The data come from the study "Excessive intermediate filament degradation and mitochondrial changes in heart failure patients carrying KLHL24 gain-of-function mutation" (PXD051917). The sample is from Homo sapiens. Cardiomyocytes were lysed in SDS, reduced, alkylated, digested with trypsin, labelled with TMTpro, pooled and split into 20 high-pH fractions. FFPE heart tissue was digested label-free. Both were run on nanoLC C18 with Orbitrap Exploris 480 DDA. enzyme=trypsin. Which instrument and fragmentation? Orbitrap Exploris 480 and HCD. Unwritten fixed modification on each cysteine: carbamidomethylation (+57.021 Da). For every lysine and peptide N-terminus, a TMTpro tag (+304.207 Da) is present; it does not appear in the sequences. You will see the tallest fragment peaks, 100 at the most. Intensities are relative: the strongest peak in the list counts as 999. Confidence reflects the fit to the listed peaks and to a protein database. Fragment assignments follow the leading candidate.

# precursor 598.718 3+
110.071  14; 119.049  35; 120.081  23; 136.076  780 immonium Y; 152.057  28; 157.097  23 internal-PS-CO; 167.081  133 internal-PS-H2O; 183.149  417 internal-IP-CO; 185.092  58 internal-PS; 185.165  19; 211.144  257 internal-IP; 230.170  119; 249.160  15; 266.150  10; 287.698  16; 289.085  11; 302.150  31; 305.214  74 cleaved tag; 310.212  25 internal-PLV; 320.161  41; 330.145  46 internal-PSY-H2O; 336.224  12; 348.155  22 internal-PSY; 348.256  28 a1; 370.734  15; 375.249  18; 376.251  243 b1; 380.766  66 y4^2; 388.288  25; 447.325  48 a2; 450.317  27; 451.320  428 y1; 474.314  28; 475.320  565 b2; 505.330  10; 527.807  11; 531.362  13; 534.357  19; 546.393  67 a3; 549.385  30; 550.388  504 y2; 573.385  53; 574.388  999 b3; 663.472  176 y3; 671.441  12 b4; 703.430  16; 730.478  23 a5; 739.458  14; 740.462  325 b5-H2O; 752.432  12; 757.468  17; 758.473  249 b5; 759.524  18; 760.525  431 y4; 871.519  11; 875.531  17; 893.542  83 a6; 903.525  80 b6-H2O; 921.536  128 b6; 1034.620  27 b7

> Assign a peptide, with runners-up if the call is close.
AVVPSYIPLVK
Assignment confidence: secure